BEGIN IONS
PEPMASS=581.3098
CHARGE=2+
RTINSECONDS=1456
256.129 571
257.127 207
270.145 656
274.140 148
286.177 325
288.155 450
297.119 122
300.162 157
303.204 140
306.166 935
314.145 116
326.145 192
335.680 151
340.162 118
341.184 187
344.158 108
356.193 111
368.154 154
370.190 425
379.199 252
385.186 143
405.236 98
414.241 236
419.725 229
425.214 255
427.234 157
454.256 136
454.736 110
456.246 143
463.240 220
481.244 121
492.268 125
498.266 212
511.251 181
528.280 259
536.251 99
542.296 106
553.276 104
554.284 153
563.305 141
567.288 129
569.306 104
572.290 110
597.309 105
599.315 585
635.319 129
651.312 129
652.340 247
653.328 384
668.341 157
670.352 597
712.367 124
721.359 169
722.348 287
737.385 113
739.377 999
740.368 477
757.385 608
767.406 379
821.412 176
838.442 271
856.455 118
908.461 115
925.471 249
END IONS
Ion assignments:
- y_3, 306.166
- y_4, 405.236
- y_5, 492.268
- y_6, 563.305
- b_3, 286.177
- b_5, 528.280
- b_6, 599.315
- b_7, 670.352
- b_8, 757.385
- b_9, 856.455
- y_3-18, 288.155
- b_5-17, 511.251
- b_7-18, 652.340
- b_7-17, 653.328
- b_8-18, 739.377
- b_9-18, 838.442
- b_10-18, 925.471
- internal SVS-18, 256.129
- internal NAA, 257.127
- internal SVS, 274.140
- internal QNA, 314.145
- internal NAAS, 344.158
- internal LQN, 356.193
- internal QNAA, 385.186
- internal ALQN, 427.234
Possible peptides:
- TALQNAASVSSL 99%
PTMs: none; Formula: C48H84N14O19; Share of listed intensity explained: 52%; Bond coverage: 6 of 11; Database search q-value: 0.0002; Protein: Chaperonin GroEL 2 (groEL2, Q1D2S1); Taxon: Myxococcus xanthus; Peptide ends: one end was not made by the enzyme; Order not shown by the fragments: T1-L3, Q4-N5, S10-L12

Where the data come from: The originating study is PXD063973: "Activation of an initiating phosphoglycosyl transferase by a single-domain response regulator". Species of origin: Myxococcus xanthus DK 1622. The sample: strain: DK1622 background; material: cells. Proteins were cut into peptides with trypsin. Data were collected with HCD fragmentation on Orbitrap Exploris 480.